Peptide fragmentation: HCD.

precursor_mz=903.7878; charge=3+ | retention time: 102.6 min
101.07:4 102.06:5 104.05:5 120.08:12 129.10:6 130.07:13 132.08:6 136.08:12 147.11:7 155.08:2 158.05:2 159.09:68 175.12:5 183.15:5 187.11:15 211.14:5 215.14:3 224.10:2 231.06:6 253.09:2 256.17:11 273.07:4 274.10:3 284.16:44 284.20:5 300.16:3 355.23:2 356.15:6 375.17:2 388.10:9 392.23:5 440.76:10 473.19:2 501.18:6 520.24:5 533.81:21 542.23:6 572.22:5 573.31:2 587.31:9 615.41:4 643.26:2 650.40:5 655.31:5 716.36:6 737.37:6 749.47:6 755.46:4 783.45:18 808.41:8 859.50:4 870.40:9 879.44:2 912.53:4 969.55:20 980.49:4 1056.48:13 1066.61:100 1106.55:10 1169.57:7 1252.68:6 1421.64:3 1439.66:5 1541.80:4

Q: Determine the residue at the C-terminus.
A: A, that is, alanine.

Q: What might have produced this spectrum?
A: LPEEWSQWLGGSSWPGYVRPLPPA (99%)

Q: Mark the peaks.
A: y2 187.11 | y3 284.16 | y6 650.40 | y7 749.47 | y8 912.53 | y9 969.55 | y10 1066.61 | y10^2 533.81 | y11 1252.68 | b2 211.14 | b5 655.31 | b7 870.40 | b8 1056.48 | b9 1169.57 | b13-H2O 1439.66 | a2 183.15 | internal PG 155.08 | internal PEE 356.15 | internal PEEW 542.23 | internal PGYVR 573.31 | Imm-Q 101.07 | Imm-E 102.06 | Imm-Y 136.08 | Imm-W 159.09

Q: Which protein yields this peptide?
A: Heat shock protein beta-1 (HSPB1, P04792), residues 38 to 61.

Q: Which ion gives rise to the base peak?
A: The annotation at m/z 1066.61 is y10, which stands for the last 10 residues (PGYVRPLPPA), charge 1+.